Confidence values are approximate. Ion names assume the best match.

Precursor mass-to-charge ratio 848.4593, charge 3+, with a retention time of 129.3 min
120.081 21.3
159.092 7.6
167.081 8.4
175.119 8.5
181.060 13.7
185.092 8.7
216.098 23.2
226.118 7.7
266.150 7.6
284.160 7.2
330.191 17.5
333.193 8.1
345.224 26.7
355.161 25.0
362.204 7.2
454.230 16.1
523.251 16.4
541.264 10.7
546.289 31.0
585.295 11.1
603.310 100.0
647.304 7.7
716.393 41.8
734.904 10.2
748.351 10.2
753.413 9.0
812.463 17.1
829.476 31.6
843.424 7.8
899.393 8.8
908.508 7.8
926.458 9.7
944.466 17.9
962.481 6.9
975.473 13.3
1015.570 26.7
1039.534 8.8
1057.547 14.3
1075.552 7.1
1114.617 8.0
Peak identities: 362.204 y4, 546.289 y6 +PS, 603.310 y7 +G, 716.393 y8 +L, 829.476 y9 +L, 1015.570 y11 +SV, 734.904 y16 2+, 647.304 b5, 748.351 b6 +T, 962.481 b8 +LT, 585.295 y7-H2O, 843.424 b7-H2O, 944.466 b8-H2O, 1057.547 b9-H2O, 167.081 internal PS-H2O, 185.092 internal PS, 216.098 internal GTG, 226.118 internal PAG, 355.161 internal PAGE, 454.230 internal PAGEV, 541.264 internal PAGEVS, 159.092 immonium W
ID: IW[+3.9949]EDVTLTIPAGEVSVLLGPSGTGK
Estimated confidence: unlikely
Other candidates: none

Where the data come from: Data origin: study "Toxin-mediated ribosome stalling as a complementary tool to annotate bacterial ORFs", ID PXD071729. This one is from Mycobacterium tuberculosis H37Rv. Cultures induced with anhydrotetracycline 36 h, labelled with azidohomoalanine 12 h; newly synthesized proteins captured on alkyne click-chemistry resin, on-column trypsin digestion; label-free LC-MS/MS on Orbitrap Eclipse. Proteins were proteolysed with trypsin. For these measurements the instrument was Orbitrap Eclipse.